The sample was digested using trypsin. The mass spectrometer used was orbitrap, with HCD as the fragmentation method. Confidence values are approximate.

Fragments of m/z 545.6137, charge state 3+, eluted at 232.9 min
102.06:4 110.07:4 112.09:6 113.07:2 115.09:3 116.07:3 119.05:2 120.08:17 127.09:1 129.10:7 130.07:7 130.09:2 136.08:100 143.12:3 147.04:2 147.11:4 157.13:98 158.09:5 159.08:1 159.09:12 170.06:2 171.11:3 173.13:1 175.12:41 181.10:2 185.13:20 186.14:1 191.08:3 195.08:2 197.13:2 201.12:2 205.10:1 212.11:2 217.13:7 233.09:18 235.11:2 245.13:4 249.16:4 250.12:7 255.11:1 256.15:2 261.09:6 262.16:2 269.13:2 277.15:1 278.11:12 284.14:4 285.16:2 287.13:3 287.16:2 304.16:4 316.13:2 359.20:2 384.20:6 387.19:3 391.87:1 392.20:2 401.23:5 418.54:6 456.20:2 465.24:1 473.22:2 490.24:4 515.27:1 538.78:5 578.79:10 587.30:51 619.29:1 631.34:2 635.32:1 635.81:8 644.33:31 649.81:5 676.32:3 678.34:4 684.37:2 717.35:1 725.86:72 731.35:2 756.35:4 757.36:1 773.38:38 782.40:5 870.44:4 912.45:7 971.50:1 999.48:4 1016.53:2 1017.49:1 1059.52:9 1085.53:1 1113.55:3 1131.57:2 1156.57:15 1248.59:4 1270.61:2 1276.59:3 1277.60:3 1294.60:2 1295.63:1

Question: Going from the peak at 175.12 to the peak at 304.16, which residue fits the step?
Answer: The match is glutamate (E): gap 129.04, residue mass 129.04.

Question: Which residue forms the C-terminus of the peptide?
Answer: Arginine, R.

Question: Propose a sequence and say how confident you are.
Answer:
* AIYNPFRPWWER 99%

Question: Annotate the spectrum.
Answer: 175.12 [y1+], 304.16 [y2+], 490.24 [y3+], 676.32 [y4+], 773.38 [y5+], 387.19 [y5++], 465.24 [y6++], 538.78 [y7++], 587.30 [y8++], 644.33 [y9++], 725.86 [y10++], 782.40 [y11++], 185.13 [b2+], 158.09 [y1-NH3+], 473.22 [y3-NH3+], 756.35 [y5-NH3+], 912.45 [y6-NH3+], 1059.52 [y7-NH3+], 1156.57 [y8-NH3+], 578.79 [y8-NH3++], 1270.61 [y9-NH3+], 635.32 [y9-H2O++], 635.81 [y9-NH3++], 157.13 [a2+], 212.11 [int NP], 217.13 [int PF-CO], 245.13 [int PF], 249.16 [int IY-CO], 250.12 [int YN-CO], 256.15 [int PW-CO], 277.15 [int IY], 278.11 [int YN], 284.14 [int PW], 401.23 [int PFR], 684.37 [int PFRPW], 870.44 [int PFRPWW], 102.06 [imm. E], 112.09 [imm. R-NH3], 120.08 [imm. F], 136.08 [imm. Y], 159.09 [imm. W]

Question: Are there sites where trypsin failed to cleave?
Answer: No missed sites.

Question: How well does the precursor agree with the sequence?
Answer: Error in ppm: +2.4 (calculated m/z 545.6124).

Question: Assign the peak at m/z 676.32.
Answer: m/z 676.32 corresponds to y4+, i.e. the last 4 residues (WWER), charge 1+.